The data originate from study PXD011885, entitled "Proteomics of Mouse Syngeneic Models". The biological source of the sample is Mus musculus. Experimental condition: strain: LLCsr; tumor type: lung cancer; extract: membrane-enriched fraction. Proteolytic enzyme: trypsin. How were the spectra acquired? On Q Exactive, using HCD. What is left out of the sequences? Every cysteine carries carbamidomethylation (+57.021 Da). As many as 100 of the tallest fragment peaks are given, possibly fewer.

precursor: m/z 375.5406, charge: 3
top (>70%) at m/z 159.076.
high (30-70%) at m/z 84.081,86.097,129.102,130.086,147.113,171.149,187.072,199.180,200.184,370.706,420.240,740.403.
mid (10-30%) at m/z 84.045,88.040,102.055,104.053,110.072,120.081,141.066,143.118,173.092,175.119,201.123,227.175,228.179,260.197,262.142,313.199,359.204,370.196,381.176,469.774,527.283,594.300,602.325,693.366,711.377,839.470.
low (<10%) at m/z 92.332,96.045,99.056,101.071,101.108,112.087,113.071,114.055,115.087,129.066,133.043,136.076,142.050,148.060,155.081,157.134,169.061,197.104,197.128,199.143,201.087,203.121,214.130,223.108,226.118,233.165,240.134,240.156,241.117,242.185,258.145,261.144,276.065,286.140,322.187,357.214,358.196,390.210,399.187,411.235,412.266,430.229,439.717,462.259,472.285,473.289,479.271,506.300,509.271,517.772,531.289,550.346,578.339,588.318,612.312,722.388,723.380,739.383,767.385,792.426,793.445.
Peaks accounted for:
84.081,immonium K-NH3
88.040,a1
101.108,immonium K
112.087,immonium R-NH3
129.102,y1-H2O
130.086,y1-NH3
147.113,y1
159.076,a2
169.061,b2-H2O
187.072,b2
258.145,a3
262.142,y2
286.140,b3
313.199,int. VGR
370.706,y7^2
381.176,int. PPAD
411.235,y8-H2O^2
412.266,int. VVGR
420.240,y8^2
430.229,y4
469.774,y9^2
509.271,y5-H2O
527.283,y5
722.388,y7-H2O
723.380,y7-NH3
740.403,y7
839.470,y8
Potential peptides:
  DAVVGRPPADK - 0.99
Molecular formula: C48H81N15O16 | Share of listed intensity explained: 47% | Bond coverage: 7 of 10 | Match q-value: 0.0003 | Species: Mus musculus